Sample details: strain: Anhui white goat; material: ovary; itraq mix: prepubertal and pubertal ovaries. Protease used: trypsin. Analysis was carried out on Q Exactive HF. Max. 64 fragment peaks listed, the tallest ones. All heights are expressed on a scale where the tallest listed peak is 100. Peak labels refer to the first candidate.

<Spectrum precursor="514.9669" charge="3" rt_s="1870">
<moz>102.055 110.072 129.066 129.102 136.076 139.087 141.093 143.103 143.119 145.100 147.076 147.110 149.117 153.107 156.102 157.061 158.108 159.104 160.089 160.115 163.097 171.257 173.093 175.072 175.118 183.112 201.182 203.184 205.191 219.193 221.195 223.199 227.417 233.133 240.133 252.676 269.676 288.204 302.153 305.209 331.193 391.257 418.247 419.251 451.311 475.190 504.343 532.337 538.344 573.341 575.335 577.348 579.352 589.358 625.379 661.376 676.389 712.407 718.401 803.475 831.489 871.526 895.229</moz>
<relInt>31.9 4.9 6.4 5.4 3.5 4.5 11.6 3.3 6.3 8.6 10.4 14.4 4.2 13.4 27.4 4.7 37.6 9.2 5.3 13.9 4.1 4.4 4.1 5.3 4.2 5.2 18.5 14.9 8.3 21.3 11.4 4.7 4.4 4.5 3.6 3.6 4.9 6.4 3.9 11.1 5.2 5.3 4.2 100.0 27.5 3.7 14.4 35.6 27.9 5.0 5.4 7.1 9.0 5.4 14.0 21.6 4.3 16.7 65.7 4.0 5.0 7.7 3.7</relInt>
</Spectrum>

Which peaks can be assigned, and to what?
y1 451.311 | y2 538.344 | y2++ 269.676 | y3 625.379 | y4 712.407 | b1 419.251 | b2 532.337 | b3 661.376 | b4 718.401 | b5 831.489 | a1 391.257 | a2 504.343 | E immonium 102.055 | intact tag 305.209

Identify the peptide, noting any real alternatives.
[+304.2054]-NIEGLSSSK[+304.2054] 99%

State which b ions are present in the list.
b1, b2, b3, b4 and b5.

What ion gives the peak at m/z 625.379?
It is y3 at m/z 625.379: the last 3 residues (SSK), charge 1+.

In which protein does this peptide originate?
Protein deacetylase HDAC6 (HDAC6, A0A452E289), residues 701 to 709 (other genes whose proteins hold it: 1).